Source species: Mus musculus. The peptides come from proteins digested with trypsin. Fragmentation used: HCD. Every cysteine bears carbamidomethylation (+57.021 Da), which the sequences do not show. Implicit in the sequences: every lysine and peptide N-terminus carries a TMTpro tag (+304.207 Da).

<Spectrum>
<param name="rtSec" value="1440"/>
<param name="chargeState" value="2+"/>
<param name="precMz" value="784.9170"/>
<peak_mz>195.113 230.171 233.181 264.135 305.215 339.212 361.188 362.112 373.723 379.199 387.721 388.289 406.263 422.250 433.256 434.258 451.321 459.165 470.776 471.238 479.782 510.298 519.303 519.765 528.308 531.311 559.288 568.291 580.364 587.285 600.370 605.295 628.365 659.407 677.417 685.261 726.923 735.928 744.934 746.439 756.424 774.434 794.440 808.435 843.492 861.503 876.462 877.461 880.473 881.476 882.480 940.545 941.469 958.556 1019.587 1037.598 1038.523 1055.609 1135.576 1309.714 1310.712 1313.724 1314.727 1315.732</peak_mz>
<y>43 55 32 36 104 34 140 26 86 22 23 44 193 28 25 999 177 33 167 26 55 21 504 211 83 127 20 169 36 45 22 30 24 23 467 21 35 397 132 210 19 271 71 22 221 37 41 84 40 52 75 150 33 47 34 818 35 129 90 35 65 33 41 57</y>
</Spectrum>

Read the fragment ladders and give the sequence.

Neutral precursor mass: 1567.819 Da, from m/z 784.9170 at charge 2+.

y series, C-terminal residue first, counted from water plus a proton (19.018):
y1 451.321: +432.303 = K(+304.21)
y2 580.364: +129.043 = E
y3 677.417: +97.053 = P
y? 941.469: +264.052 = a gap, not read here
y? 1038.523: +97.054 = P
y? 1135.576: +97.053 = P
From: last y ion; to: whole peptide (MH+); difference: 433.25 = E with the terminal +304.21

Beginning at a proton (1.007), read the b ions from the N-terminus:
b1 434.258: +433.251 = E with the terminal +304.21
b2 531.311: +97.053 = P
b3 628.365: +97.054 = P

So far the sequence reads EPP<gap 264.052>PEK, with masses in place of the unread parts.

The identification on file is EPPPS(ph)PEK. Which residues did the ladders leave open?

The gap of 264.052 is PS(ph), calculated 264.051.
Whole peptide: calculated 1567.814 Da, measured 1567.819.

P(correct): 99%
Fragment matches: {"195.11": "internal PP", "305.22": "cleaved tag", "362.11": "internal PPS(ph)", "373.72": "y4-H3PO4 2+", "406.26": "a1", "422.25": "y5-H3PO4 2+", "434.26": "b1", "451.32": "y1", "459.17": "internal PPPS(ph)", "470.78": "y6-H3PO4 2+", "471.24": "y5 2+", "519.30": "y7-H3PO4 2+", "519.77": "y6 2+", "531.31": "b2", "559.29": "y7-H2O 2+", "568.29": "y7 2+", "580.36": "y2", "600.37": "a3", "628.37": "b3", "659.41": "y3-H2O", "677.42": "y3", "685.26": "internal PPPS(ph)PE", "735.93": "p-H3PO4 2+", "746.44": "y4-H3PO4", "794.44": "b5-H3PO4", "843.49": "y5-H3PO4", "940.55": "y6-H3PO4", "941.47": "y5", "1037.60": "y7-H3PO4", "1038.52": "y6", "1135.58": "y7"}